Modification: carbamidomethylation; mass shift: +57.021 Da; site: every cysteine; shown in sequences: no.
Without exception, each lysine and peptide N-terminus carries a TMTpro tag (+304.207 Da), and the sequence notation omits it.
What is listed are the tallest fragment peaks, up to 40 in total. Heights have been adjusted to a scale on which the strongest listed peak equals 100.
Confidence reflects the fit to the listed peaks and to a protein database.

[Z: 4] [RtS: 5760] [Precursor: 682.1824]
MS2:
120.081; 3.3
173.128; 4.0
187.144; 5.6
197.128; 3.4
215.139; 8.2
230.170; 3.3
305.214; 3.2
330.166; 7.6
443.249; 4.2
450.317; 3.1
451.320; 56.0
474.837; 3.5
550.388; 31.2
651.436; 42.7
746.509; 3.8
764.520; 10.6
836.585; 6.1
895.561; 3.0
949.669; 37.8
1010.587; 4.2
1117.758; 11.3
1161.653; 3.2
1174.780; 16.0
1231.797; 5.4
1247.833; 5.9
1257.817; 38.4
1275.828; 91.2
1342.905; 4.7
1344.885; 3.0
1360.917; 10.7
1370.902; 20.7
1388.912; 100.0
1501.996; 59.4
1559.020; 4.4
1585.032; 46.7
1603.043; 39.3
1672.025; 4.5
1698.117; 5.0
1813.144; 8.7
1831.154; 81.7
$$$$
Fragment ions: {"451.320": "y1", "550.388": "y2", "651.436": "y3", "764.520": "y4", "895.561": "y5", "1010.587": "y6", "836.585": "b2", "949.669": "b3", "1117.758": "b5", "1174.780": "b6", "1275.828": "b7", "1388.912": "b8", "1501.996": "b9", "1603.043": "b10", "1831.154": "b12", "746.509": "y4-18", "1257.817": "b7-18", "1370.902": "b8-18", "1585.032": "b10-18", "1698.117": "b11-18", "1813.144": "b12-18", "1247.833": "a7", "1360.917": "a8", "187.144": "int(TI-28)", "197.128": "int(TI-18)", "215.139": "int(TI)", "330.166": "int(TLD)", "443.249": "int(LTLD)", "305.214": "intact tag"}
Candidates:
  VKIPAGTILTLDMLTVK	0.99
Modified residues: only the fixed ones; Molecular formula: C107[13C]21H224N22[15N]6O32S; Calculated mass: 2724.7009 Da; Precursor mass error: -0.1 ppm; Bond coverage: 14 of 16; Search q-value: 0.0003; Measured neutral mass: 2724.700 Da

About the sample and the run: The origin of the sample is Rattus norvegicus. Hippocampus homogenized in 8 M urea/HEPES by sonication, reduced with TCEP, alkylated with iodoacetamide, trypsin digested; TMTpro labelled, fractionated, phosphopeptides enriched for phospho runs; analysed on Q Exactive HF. Conditions of this sample: material: hippocampus; time: aged (70 weeks old at start); tmt mix: ethanol gavage and water gavage rats; fraction: 2. The enzyme used for digestion was trypsin. The instrument in this experiment was Q Exactive HF.